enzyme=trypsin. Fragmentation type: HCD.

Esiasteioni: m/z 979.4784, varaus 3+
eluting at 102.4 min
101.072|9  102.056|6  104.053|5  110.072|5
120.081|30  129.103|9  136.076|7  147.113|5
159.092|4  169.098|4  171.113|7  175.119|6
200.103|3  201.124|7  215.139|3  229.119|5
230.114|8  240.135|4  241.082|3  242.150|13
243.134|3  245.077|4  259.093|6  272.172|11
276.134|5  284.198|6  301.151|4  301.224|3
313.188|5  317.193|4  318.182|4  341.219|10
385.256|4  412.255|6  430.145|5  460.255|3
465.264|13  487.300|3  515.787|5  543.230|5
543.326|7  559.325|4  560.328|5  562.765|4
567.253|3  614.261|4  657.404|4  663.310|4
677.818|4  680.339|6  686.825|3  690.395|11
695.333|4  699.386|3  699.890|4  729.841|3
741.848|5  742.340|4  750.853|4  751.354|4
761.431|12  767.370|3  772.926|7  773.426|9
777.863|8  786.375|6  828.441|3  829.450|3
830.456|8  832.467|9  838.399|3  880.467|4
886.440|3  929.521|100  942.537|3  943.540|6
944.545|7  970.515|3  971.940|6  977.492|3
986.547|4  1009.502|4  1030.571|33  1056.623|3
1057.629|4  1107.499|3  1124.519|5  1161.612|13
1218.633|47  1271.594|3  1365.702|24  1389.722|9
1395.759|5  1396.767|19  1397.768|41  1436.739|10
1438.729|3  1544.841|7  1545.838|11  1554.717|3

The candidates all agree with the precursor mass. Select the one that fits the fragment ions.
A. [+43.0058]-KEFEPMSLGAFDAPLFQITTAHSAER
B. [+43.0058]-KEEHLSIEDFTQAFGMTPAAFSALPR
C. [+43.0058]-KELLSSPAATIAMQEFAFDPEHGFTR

Pick B, [+43.0058]-KEEHLSIEDFTQAFGMTPAAFSALPR. b and y ion matches: 2 for A, 26 for B and 2 for C.

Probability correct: 98%
Labelled peaks:
ion	m/z
y1	175.119
y2	272.172
y3	385.256
y5	543.326
y6	690.395
y7	761.431
y8	832.467
y9	929.521
y9++	465.264
y10	1030.571
y10++	515.787
y11	1161.612
y12	1218.633
y13	1365.702
y14	1436.739
b2	301.151
b4	567.253
b5	680.339
b6	767.370
b8	1009.502
b9	1124.519
b9++	562.765
b10	1271.594
b11++	686.825
b12++	750.853
b13++	786.375
b5-NH3	663.310
b9-NH3	1107.499
b11-H2O++	677.818
b12-H2O++	741.848
b12-NH3++	742.340
b13-NH3	1554.717
b13-NH3++	777.863
PA internal	169.098
QA internal	200.103
LS internal	201.124
IE-CO internal	215.139
TQ internal	230.114
PAA internal	240.135
EE-H2O internal	241.082
IE internal	243.134
ED internal	245.077
EE internal	259.093
AFG internal	276.134
imm(Q)	101.072
imm(E)	102.056
imm(M)	104.053
imm(H)	110.072
imm(F)	120.081
b12++ isotope	751.354